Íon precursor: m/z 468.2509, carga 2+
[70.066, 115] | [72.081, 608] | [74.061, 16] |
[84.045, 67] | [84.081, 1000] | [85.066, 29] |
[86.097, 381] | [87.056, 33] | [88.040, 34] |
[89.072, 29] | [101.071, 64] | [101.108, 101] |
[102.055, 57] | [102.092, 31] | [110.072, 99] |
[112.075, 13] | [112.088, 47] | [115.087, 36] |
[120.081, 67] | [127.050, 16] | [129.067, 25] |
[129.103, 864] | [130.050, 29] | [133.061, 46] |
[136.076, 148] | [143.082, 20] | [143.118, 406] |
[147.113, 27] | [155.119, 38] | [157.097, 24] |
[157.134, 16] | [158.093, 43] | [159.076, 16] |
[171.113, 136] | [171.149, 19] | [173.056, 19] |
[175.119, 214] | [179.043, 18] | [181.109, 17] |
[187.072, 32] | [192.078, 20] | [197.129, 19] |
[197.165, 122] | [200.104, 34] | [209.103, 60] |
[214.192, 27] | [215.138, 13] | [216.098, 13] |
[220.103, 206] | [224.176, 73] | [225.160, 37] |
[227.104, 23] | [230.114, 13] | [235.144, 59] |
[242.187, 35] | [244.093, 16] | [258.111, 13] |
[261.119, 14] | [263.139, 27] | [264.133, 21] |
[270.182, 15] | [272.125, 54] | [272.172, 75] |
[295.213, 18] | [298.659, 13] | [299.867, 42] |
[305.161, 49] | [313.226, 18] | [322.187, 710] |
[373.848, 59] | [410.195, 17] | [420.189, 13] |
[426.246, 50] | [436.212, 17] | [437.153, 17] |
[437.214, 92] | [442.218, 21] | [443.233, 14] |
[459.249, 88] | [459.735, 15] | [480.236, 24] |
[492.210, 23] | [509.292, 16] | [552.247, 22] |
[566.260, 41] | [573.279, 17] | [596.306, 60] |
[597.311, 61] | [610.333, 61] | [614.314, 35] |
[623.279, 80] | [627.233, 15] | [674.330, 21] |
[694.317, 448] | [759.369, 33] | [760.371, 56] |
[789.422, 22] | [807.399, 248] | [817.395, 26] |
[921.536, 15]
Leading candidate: KLAADDFR - high, 99%
Calculated mass: 934.4872 Da | Backbone bonds with an ion: 7 of 7 | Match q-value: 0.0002 | Peptide ends: one end was not made by the enzyme | Order taken from the database: none
Peak identities: 84.08 = imm(K-NH3), 86.10 = imm(L/I), 88.04 = imm(D), 101.11 = a(1), 112.09 = imm(R-NH3), 120.08 = imm(F), 158.09 = y(1)-NH3, 175.12 = y(1), 214.19 = a(2), 224.18 = b(2)-H2O, 225.16 = b(2)-NH3, 242.19 = b(2), 258.11 = internal AAD, 295.21 = b(3)-H2O, 298.66 = b(6)-H2O++, 305.16 = y(2)-NH3, 313.23 = b(3), 322.19 = y(2), 420.19 = y(3)-NH3, 437.21 = y(3), 459.25 = parent-H2O++, 459.74 = parent-NH3++, 552.25 = y(4), 596.31 = b(6)-H2O, 614.31 = b(6), 623.28 = y(5), 694.32 = y(6), 807.40 = y(7)

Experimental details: enzyme=trypsin. The instrument in this experiment was Q Exactive HF; ions were fragmented by HCD.